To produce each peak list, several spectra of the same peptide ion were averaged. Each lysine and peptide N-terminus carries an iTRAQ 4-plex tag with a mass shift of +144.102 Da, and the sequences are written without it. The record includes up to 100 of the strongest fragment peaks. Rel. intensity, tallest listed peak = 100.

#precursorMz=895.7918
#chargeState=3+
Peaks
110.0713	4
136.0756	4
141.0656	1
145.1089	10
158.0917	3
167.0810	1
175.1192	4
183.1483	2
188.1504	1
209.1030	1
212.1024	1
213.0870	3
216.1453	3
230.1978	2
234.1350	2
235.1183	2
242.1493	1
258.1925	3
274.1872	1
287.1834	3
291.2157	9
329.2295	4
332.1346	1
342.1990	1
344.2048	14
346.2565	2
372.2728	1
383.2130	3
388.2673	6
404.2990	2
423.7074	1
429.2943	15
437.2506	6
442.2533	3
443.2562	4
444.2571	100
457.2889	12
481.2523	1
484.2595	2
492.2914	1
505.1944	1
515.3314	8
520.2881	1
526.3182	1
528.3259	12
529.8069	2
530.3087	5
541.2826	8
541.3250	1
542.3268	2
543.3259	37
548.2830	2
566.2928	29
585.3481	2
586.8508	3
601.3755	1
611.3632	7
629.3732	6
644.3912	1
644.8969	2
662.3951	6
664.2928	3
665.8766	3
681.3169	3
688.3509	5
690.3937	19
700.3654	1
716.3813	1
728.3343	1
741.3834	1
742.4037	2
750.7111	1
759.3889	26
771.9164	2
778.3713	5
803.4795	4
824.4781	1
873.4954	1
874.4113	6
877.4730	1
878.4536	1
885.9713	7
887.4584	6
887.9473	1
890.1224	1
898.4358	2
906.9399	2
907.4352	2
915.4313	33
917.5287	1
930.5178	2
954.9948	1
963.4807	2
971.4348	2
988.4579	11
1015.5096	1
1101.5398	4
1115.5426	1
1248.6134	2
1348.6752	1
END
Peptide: AAGLATMIGIMRPDIDHPDEYVR (0.99)
PTMs: only the fixed ones | Formula: C114[13C]3H189N32[15N]O35S2 | Monoisotopic mass: 2684.3536 Da | Explained intensity: 38% | Bonds covered: 18 of 22 | Order not fixed by the main ion series: I10-R12, P13-D14, I15-D16
What each peak is: 110.0713 (H immonium), 136.0756 (Y immonium), 145.1089 (intact tag), 158.0917 (y1-NH3), 175.1192 (y1), 188.1504 (a1), 216.1453 (b1), 242.1493 (int AGL), 274.1872 (y2), 287.1834 (b2), 344.2048 (b3), 429.2943 (a4), 437.2506 (y3), 457.2889 (b4), 505.1944 (int PDEY), 528.3259 (b5), 548.2830 (y4-H2O), 566.2928 (y4), 601.3755 (a6), 611.3632 (b6-H2O), 629.3732 (b6), 664.2928 (y5-NH3), 665.8766 (b12++), 681.3169 (y5), 742.4037 (b7-H2O), 771.9164 (b14++), 778.3713 (y6), 873.4954 (b8), 885.9713 (b16++), 890.1224 (precursor-NH3+++), 906.9399 (y15++), 907.4352 (y15++ M+1), 915.4313 (y7), 930.5178 (b9), 963.4807 (y16++)

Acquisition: Sample: Plasmodium falciparum. Fragmented using HCD.